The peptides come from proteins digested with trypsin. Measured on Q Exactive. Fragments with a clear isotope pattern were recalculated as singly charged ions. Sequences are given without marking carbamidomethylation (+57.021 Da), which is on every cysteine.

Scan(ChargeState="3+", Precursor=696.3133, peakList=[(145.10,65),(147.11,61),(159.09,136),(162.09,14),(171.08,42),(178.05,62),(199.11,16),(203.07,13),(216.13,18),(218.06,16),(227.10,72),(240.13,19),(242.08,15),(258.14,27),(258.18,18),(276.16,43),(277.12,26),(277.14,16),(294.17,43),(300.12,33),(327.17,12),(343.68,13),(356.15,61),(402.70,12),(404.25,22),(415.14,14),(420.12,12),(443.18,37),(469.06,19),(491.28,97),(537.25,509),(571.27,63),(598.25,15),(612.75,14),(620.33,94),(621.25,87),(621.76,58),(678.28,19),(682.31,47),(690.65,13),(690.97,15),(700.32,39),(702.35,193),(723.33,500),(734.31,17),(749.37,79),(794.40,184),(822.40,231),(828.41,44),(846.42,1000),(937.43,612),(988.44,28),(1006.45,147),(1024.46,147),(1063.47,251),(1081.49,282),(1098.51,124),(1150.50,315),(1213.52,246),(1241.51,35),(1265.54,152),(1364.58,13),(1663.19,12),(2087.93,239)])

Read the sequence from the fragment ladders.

The precursor m/z of 696.3133 at charge 3+ translates to a neutral mass of 2085.918 Da.

y ladder (C-terminus first), start = water + proton (19.018):
y1 147.11: +128.09 = K
y2 276.16: +129.05 = E
y3 404.25: +128.09 = K
y4 491.28: +87.03 = S
y5 620.33: +129.05 = E
y6 749.37: +129.04 = E
y7 846.42: +97.05 = P
y8 1006.45: +160.03 = C(+57.02)
y9 1063.47: +57.02 = G
y10 1150.50: +87.03 = S
y11 1265.54: +115.04 = D
MH+ minus the last y ion: 821.39 = a gap (residues unknown)

Starting from a proton (1.007), the b series reads from the N-terminus:
b2 294.17: +293.16 = perhaps H + R (order unknown)
b4 537.25: +243.08 = perhaps D + Q, or E + N (order unknown)
b5 723.33: +186.08 = W
b6 822.40: +99.07 = V
b7 937.43: +115.03 = D
b8 1024.46: +87.03 = S
b9 1081.49: +57.03 = G
b10 1241.51: +160.02 = C(+57.02)

Reading, N- to C-terminus: [293.16 Da][243.08 Da]WVDSGCPEESKEK (unresolved stretches are given as masses).

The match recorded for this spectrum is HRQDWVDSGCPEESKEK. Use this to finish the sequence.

Gap 293.16 -> HR (293.160)
Gap 243.08 -> QD (243.086)
Its calculated mass is 2085.917 Da, and the precursor gives 2085.918.

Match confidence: 0.99
Assigned peaks: 147.11 is y1, 159.09 is imm W, 199.11 is internal PE-28, 203.07 is internal DS, 216.13 is internal SK, 218.06 is internal GC, 227.10 is internal PE, 258.14 is y2-18, 276.16 is y2, 277.14 is b2-17, 294.17 is b2, 356.15 is internal PEE, 402.70 is b6-18(2+), 404.25 is y3, 420.12 is internal DSGC, 443.18 is internal PEES, 491.28 is y4, 537.25 is b4, 571.27 is internal PEESK, 612.75 is b10-17(2+), 620.33 is y5, 621.25 is b10(2+), 700.32 is internal PEESKE, 723.33 is b5, 734.31 is b12(2+), 749.37 is y6, 794.40 is a6, 822.40 is b6, 828.41 is y7-18, 846.42 is y7, 937.43 is b7, 988.44 is y8-18, 1006.45 is y8, 1024.46 is b8, 1063.47 is y9, 1081.49 is b9, 1150.50 is y10, 1213.52 is a10, 1241.51 is b10, 1265.54 is y11